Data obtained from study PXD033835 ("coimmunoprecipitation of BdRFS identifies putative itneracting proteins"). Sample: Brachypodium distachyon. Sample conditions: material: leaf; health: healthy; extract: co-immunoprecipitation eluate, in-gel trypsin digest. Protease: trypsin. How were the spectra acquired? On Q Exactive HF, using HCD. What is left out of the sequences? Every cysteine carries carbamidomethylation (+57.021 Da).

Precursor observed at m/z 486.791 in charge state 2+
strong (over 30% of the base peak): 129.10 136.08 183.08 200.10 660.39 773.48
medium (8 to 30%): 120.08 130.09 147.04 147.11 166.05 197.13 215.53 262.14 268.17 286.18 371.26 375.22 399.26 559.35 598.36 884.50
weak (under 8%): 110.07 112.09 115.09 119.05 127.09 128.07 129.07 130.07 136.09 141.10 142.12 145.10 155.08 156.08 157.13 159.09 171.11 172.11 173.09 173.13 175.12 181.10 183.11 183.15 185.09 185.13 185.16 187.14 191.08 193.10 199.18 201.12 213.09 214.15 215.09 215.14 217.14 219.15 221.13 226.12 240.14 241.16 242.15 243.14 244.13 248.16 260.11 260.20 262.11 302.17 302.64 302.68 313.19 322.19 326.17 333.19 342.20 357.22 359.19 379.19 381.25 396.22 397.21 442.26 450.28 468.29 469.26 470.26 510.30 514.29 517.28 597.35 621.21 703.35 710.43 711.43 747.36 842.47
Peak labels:
b2	200.10
b2-NH3	183.08
y7	773.48
y6	660.39
y1-H2O	129.10
y3	375.22
internal ITA	286.18
y1	147.11
y2	262.14
internal ITAI	399.26
internal ITA-H2O	268.17
y1-NH3	130.09
y5	559.35
b6	598.36
y8-NH3	884.50
internal IT-H2O	197.13
internal IT	215.14
internal TA	173.09
a2	172.11
internal TA-H2O	155.08
internal IT-CO	187.14
b3	313.19
b4-NH3	397.21
internal AI	185.13
internal AI-CO	157.13
internal QI-CO	214.15
y8-H2O++	442.26
b4-H2O	396.22
y2-H2O	244.13
internal QI	242.15
y6-NH3++	322.19
internal TA-CO	145.10
internal IID	342.20
y3-H2O	357.22
Leading candidate: AQITAIIDK [0.50]; else AQITALIDK [0.50]
The I/L forms fit the peaks equally well.
Observed mass: 971.567 Da
Likely interfering peptide: GAMIFFRK (2+), giving b2 129.07, b3 260.11, y3 450.28, y4 597.35, y5 710.43